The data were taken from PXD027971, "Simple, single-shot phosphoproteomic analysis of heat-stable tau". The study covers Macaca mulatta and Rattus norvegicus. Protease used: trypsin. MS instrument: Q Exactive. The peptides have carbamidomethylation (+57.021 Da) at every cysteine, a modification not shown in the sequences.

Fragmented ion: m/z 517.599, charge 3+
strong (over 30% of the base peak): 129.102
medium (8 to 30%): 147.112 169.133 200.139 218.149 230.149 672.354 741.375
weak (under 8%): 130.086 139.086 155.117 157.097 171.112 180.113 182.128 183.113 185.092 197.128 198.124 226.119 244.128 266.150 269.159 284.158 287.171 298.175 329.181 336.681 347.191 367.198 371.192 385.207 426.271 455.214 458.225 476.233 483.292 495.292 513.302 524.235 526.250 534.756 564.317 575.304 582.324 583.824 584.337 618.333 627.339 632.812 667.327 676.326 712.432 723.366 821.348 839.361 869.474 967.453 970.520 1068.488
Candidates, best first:
* AKSPVTKS[+79.9663]PVEEAK (prob. 99%)
Mods: phosphorylation on S8 | Calculated monoisotopic mass: 1549.7753 Da | Bond coverage: 11 of 13 | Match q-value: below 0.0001 | Observed mass: 1549.775 Da
Peak labels: 147.112 is y1+, 218.149 is y2+, 347.191 is y3+, 476.233 is y4+, 575.304 is y5+, 672.354 is y6+, 336.681 is y6++, 839.361 is y7+, 967.453 is y8+, 1068.488 is y9+, 534.756 is y9++, 632.812 is y11++, 676.326 is y12++, 200.139 is b2+, 287.171 is b3+, 483.292 is b5+, 584.337 is b6+, 712.432 is b7+, 667.327 is b12++, 129.102 is y1-H2O+, 130.086 is y1-NH3+, 329.181 is y3-H2O+, 458.225 is y4-H2O+, 741.375 is y7-H3PO4+, 821.348 is y7-H2O+, 371.192 is y7-H3PO4++, 869.474 is y8-H3PO4+, 970.520 is y9-H3PO4+, 583.824 is y11-H3PO4++, 627.339 is y12-H3PO4++, 182.128 is b2-H2O+, 183.113 is b2-NH3+, 269.159 is b3-H2O+, 367.198 is b4-NH3+, 284.158 is b6-NH3++, 618.333 is b12-H3PO4++, 157.097 is internal-SP-CO, 169.133 is internal-PV-CO, 185.092 is internal-SP, 197.128 is internal-PV, 230.149 is internal-TK, 298.175 is internal-PVT, 385.207 is internal-SPVT, 426.271 is internal-PVTK, 455.214 is internal-PVEE, 526.250 is internal-PVEEA